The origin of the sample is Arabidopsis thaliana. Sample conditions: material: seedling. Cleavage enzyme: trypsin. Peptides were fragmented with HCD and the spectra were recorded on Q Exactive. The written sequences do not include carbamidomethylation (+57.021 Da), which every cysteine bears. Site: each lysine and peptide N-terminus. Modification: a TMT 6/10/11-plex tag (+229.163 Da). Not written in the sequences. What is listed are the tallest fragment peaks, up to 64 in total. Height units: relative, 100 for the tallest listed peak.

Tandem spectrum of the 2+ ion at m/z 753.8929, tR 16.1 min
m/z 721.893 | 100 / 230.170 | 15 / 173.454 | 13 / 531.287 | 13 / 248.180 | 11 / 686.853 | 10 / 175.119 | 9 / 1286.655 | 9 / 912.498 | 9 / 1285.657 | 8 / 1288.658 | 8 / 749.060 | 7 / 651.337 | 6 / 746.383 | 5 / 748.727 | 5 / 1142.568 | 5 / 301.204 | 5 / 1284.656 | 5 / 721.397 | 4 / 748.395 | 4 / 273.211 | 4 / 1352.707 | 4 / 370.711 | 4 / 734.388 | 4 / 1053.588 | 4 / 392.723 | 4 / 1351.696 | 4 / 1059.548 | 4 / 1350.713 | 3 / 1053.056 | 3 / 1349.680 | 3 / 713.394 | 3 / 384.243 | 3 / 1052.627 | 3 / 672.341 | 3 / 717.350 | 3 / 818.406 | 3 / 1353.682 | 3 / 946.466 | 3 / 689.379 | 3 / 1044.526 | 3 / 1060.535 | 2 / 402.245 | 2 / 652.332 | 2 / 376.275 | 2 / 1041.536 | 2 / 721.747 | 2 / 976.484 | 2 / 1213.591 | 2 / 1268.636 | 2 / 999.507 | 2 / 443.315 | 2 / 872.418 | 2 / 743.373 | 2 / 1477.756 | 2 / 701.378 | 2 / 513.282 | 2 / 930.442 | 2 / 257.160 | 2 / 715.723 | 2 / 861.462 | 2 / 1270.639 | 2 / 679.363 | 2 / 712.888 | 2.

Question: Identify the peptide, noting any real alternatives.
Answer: {"AM(ox)LQTADEQVR": "99%"}

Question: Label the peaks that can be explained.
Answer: 721.89 = prec-CH4SO++; 230.17 = cleaved tag; 531.29 = y4; 175.12 = y1; 912.50 = b7-CH4SO; 301.20 = b1; 273.21 = a1; 1059.55 = y9; 384.24 = b2-CH4SO; 717.35 = y6; 818.41 = y7; 946.47 = y8; 689.38 = b4; 402.25 = y3; 1041.54 = y9-H2O; 976.48 = b7; 513.28 = y4-H2O; 257.16 = y2-NH3; 861.46 = b6

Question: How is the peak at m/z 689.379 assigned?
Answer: The ion observed at m/z 689.379 is b4. It represents the first 4 residues (AMLQ), charge 1+.